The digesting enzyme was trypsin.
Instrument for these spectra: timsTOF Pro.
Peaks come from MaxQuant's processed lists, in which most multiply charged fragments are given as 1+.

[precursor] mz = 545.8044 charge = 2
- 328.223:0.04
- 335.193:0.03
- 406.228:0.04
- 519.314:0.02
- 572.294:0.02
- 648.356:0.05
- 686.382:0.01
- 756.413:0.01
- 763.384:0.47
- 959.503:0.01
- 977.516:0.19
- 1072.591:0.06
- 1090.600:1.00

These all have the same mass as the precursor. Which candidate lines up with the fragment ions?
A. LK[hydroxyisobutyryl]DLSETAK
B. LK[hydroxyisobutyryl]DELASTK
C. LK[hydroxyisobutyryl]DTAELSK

Answer: B
The b and y ion matches total 4 for A, 9 for B and 4 for C.

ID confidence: fairly confident
Assigned peaks:
mz,ion
335.193,y3
406.228,y4
519.314,y5
648.356,y6
763.384,y7
977.516,y8
328.223,b2
572.294,b4
756.413,b6
959.503,y8-H2O
1090.600,precursor